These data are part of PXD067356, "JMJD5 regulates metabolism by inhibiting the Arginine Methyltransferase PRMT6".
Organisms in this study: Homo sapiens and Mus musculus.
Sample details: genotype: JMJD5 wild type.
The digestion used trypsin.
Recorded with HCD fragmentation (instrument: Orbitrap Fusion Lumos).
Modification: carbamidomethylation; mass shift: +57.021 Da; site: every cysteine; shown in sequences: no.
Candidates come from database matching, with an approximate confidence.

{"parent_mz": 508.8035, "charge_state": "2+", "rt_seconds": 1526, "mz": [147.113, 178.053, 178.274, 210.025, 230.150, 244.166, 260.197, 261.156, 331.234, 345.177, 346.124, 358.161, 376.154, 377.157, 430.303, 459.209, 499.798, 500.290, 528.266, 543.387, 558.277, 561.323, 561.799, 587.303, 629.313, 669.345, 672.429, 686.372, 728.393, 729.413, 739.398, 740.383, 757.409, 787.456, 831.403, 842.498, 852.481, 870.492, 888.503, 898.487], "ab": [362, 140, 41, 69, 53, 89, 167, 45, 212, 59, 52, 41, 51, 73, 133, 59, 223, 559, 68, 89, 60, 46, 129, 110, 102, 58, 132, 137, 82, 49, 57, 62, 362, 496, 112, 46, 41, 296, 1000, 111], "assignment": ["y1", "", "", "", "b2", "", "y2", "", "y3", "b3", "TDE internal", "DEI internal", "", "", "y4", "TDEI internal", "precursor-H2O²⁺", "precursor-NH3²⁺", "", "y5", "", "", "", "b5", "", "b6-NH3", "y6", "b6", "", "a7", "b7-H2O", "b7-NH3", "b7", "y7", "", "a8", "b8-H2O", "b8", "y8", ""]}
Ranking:
#1 KTDEIVALK	0.99
Formula: C45H81N11O15 | Precursor error: +1.1 ppm | Explained intensity: 80% | Backbone bonds with an ion: 8 of 8 | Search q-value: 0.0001 | Observed mass: 1015.592 Da